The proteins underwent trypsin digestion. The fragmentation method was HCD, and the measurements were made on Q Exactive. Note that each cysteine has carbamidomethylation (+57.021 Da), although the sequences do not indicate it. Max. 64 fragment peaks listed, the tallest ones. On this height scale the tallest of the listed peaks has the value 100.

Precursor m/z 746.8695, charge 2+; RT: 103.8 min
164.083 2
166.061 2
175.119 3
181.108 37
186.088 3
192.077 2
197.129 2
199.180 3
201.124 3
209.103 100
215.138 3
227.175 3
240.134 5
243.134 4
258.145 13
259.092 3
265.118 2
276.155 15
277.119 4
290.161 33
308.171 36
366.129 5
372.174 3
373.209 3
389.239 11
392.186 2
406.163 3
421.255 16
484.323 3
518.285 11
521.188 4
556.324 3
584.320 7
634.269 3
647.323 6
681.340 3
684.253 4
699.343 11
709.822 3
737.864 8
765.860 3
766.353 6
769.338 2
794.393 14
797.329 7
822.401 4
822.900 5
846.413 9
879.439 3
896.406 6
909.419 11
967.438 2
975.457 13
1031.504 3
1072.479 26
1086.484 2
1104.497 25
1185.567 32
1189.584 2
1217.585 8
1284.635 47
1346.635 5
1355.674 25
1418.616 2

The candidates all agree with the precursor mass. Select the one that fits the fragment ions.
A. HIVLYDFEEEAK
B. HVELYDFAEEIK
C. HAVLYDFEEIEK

Option: C; peptide: HAVLYDFEEIEK. Tally of matched b and y ions: 2 for A, 6 for B and 20 for C.

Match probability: 99%
Annotation: a2 at 181.108; b2 at 209.103; internal EI-CO at 215.138; internal EI at 243.134; y2-H2O at 258.145; internal EE at 259.092; y2 at 276.155; internal FE at 277.119; b3-H2O at 290.161; b3 at 308.171; internal EEI at 372.174; y3 at 389.239; internal FEE at 406.163; b4 at 421.255; y4 at 518.285; internal DFEE at 521.188; a5 at 556.324; b5 at 584.320; y5 at 647.323; b6-H2O at 681.340; b6 at 699.343; prec-H2O^2 at 737.864; y6 at 794.393; b7 at 846.413; y7 at 909.419; b8 at 975.457; y8 at 1072.479; b9-H2O at 1086.484; b9 at 1104.497; y9 at 1185.567; a10 at 1189.584; b10 at 1217.585; y10 at 1284.635; b11 at 1346.635; y11 at 1355.674